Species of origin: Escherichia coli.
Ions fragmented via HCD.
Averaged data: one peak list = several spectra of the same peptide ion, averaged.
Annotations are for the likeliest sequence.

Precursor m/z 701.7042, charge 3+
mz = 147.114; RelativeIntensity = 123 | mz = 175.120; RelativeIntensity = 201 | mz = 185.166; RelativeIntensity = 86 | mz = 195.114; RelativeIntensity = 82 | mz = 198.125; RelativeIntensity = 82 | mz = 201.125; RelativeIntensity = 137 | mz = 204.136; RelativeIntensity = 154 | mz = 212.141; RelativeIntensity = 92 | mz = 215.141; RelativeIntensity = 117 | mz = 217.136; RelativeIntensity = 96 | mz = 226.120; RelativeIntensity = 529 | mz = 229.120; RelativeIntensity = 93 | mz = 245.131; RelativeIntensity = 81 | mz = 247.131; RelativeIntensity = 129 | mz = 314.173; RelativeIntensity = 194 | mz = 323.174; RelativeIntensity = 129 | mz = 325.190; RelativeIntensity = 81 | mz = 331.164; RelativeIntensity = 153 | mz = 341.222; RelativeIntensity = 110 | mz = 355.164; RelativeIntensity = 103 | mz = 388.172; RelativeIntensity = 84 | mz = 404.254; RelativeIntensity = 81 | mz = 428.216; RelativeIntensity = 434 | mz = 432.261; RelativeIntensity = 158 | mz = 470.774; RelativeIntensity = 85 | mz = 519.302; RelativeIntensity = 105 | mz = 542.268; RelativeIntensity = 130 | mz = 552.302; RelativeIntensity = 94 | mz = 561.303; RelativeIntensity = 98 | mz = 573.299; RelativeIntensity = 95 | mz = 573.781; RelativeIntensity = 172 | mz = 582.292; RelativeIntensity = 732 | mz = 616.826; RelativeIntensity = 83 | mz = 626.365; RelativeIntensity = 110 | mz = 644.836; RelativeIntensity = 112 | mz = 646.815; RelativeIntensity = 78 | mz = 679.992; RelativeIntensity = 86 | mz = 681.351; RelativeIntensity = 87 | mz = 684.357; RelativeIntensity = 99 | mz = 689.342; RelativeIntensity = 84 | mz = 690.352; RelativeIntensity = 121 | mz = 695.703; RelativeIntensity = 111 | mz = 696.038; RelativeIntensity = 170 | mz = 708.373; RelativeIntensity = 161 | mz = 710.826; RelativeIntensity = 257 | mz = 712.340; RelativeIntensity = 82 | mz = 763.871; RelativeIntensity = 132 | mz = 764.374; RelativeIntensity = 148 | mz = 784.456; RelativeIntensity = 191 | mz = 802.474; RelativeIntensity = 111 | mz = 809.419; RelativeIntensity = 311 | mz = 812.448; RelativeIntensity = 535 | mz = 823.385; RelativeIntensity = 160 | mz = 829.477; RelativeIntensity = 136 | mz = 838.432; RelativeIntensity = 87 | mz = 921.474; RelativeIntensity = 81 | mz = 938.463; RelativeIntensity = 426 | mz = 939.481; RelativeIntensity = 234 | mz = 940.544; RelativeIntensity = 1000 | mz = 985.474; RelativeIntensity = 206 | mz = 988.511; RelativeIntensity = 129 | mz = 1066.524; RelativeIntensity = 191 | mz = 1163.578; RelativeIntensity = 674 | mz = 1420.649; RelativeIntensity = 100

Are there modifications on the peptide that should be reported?
No modification to report.

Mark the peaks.
y1: 175.120
internal PQ-CO: 198.125
internal PQ: 226.120
internal PQE: 355.164
y4: 432.261
b8++: 470.774
b9++: 519.302
y5: 561.303
y10-NH3++: 573.781
y10++: 582.292
b6: 626.365
p-H2O+++: 695.703
p-NH3+++: 696.038
y6: 708.373
a7: 784.456
y7: 809.419
b7: 812.448
y8: 938.463
y8 isotope: 939.481
b8: 940.544
y9: 1066.524
y10: 1163.578

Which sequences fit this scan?
IGRELGWKPQETFESGIR
Match confidence: high

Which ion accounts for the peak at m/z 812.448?
m/z 812.448 is due to b7, that is, the first 7 residues (IGRELGW), charge 1+.